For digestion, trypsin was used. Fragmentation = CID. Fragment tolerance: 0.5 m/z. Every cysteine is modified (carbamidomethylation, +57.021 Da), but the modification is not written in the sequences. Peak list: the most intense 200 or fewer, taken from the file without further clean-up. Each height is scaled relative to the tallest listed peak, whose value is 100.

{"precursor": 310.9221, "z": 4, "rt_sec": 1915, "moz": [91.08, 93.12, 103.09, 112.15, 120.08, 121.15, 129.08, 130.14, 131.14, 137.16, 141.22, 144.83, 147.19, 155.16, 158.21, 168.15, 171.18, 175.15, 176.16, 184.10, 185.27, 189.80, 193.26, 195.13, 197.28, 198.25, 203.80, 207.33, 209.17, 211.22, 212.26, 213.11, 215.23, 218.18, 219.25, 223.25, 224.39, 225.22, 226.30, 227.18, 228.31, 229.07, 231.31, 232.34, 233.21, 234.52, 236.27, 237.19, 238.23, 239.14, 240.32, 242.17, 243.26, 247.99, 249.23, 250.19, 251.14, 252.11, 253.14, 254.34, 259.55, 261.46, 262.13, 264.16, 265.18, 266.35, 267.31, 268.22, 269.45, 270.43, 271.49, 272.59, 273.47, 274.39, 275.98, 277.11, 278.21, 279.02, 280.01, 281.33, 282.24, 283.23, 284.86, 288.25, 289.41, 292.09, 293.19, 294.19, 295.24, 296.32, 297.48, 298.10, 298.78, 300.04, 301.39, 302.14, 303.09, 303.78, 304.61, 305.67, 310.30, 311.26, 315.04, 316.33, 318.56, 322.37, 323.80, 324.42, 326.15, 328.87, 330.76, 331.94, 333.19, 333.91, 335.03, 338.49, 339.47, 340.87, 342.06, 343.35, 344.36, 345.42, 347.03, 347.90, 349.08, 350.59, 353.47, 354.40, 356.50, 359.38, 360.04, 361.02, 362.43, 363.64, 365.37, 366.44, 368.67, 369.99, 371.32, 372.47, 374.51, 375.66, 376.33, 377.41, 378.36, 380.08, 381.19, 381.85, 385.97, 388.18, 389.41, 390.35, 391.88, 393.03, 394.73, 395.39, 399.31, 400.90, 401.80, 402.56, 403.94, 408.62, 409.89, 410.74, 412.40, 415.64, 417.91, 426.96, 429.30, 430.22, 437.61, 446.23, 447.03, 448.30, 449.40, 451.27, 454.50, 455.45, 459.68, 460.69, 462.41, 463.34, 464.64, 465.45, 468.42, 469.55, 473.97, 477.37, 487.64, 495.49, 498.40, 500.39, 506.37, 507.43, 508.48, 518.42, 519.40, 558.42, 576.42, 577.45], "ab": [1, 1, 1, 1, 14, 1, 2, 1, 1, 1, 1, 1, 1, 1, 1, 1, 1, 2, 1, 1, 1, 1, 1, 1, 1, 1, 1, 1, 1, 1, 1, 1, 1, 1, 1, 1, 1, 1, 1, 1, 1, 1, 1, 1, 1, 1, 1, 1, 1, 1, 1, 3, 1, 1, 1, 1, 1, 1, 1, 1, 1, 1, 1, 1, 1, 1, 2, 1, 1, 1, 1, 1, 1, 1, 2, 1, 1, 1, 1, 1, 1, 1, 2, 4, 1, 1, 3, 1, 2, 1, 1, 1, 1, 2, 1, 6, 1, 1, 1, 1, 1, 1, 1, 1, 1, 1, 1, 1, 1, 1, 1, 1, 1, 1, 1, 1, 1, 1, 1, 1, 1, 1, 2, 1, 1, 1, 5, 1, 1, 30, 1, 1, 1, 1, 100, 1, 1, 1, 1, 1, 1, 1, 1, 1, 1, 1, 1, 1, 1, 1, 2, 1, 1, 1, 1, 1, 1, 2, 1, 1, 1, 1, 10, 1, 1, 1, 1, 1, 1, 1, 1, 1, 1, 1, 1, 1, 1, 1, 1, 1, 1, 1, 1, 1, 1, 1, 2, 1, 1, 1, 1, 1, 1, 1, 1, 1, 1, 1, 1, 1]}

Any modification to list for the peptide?
Negative.

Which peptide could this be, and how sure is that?
FFKGDKETLR (firm, 99%)

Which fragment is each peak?
immonium F at 120.08 | y1 at 175.15 | a2 at 267.31 | y2 at 288.25 | b6-H2O^2 at 353.47 | y9-H2O^3 at 359.38 | y9^3 at 365.37 | y3 at 389.41 | y3 iso1 at 390.35 | y7-H2O^2 at 400.90 | y7^2 at 409.89 | y8^2 at 473.97

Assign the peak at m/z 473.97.
The peak at m/z 473.97 is y8^2: the last 8 residues (KGDKETLR), charge 2+.

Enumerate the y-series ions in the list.
y1, y2, y3, y7, y8 and y9.

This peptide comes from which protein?
Bifunctional purine biosynthesis protein PurH (purH, A6QFT1), residues 187 to 196.

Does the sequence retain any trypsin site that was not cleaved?
Yes: after K3 and K6 (2 in all).